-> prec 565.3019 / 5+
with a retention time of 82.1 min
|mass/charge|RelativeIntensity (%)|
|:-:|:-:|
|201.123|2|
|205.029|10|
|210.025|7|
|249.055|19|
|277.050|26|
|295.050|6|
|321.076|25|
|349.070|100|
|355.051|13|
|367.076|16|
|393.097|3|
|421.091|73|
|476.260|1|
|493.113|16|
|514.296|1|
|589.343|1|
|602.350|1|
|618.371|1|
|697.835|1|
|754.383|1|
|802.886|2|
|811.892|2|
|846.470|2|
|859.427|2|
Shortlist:
  EVADEVTRPRPAGDELLQDIQVMLK | 60%
Measured neutral mass: 2821.473 Da
Labelled peaks: 201.123 = a2, 618.371 = y5, 802.886 = b15-H2O^2, 811.892 = b15^2, 846.470 = y7, 859.427 = b16-H2O^2

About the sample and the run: Biological source: Mus musculus. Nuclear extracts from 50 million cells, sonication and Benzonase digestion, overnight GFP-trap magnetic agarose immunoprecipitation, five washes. Sample conditions: material: nuclear extract; extract: GFP-trap immunoprecipitate. Digestion was done with trypsin. The measurements used Q Exactive HF-X as the mass spectrometer and HCD for fragmentation.